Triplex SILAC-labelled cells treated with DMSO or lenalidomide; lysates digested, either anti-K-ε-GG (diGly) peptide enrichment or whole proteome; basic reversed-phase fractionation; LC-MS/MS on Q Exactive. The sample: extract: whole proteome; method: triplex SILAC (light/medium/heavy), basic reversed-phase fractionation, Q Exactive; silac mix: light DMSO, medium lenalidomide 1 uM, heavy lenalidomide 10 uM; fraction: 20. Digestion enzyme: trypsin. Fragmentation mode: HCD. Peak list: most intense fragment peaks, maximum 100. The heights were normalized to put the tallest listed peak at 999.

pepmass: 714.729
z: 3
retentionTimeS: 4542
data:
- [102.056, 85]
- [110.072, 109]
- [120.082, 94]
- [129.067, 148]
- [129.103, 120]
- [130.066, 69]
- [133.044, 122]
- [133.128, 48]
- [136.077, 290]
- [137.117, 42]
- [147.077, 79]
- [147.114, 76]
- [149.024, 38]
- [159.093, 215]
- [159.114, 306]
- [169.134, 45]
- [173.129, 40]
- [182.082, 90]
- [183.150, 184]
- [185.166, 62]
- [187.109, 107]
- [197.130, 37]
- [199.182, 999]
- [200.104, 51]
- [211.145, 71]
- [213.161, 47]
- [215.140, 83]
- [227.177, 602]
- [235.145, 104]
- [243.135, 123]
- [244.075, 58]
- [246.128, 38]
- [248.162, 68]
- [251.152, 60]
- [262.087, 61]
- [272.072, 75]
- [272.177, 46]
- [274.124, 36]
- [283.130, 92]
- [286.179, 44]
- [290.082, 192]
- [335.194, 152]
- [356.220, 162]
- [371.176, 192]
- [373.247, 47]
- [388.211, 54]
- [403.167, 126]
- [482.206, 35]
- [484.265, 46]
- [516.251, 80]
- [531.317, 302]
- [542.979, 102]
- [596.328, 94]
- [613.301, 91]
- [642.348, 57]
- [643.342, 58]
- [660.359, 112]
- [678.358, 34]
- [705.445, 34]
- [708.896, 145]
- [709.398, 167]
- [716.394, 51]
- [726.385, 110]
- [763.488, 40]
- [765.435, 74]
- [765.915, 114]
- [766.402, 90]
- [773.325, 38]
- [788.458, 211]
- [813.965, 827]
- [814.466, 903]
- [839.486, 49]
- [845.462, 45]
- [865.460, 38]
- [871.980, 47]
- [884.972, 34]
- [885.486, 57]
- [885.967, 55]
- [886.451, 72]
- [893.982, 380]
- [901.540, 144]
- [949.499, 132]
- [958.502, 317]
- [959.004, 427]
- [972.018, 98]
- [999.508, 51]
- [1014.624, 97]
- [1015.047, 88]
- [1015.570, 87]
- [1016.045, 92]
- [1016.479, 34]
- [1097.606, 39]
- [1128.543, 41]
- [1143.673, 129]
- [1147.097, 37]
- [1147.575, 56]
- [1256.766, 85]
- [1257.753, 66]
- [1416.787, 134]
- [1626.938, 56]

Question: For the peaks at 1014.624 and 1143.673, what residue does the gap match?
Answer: The gap is 129.049, which matches glutamate (E), residue mass 129.043.

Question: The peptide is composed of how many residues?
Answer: Residues: 18.

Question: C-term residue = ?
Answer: That is lysine (K).

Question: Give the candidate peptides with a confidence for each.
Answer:
1. ILEC(+57.02)PIC(+57.02)LELIKEPVSTK (firm)

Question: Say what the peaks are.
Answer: 199.182 is a(2), 814.466 is y(14)++ 13C, 813.965 is y(14)++, 227.177 is b(2), 959.004 is y(16)++ 13C, 893.982 is y(15)++, 958.502 is y(16)++, 159.114 is int. VS-CO, 531.317 is y(5), 159.093 is y(3)-H2O++, 788.458 is y(7), 290.082 is int. EC(+57.02), 371.176 is int. C(+57.02)PI, 183.150 is int. PI-CO, 709.398 is y(12)++ 13C, 356.220 is b(3), 335.194 is y(3), 708.896 is y(12)++, 901.540 is y(8), 1416.787 is y(12), 949.499 is y(16)-H2O++, 1143.673 is y(10), 403.167 is int. LEC(+57.02), 243.135 is int. LE, 133.044 is Imm-C(cam), 129.103 is y(1)-H2O, 660.359 is y(6), 726.385 is b(6), 187.109 is int. VS, 1014.624 is y(9), 613.301 is b(5), 1015.047 is y(17)++, 102.056 is Imm-E, 215.140 is int. LE-CO, 516.251 is b(4), 147.114 is y(1), 272.072 is int. EC(+57.02)-H2O, 765.435 is y(13)++, 211.145 is int. PI, 248.162 is y(2), 262.087 is int. EC(+57.02)-CO, 642.348 is y(6)-H2O, 1626.938 is y(14), 999.508 is b(8), 484.265 is int. PIC(+57.02)L, 169.134 is int. PV-CO, 1128.543 is b(9), 246.128 is int. IC(+57.02)-CO, 197.130 is int. PV, 274.124 is int. IC(+57.02), 884.972 is y(15)-H2O++

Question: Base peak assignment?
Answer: m/z 199.182 corresponds to a(2), i.e. the first 2 residues (IL), charge 1+, minus CO.

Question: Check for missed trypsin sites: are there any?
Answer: Yes: after K12 (1 in all).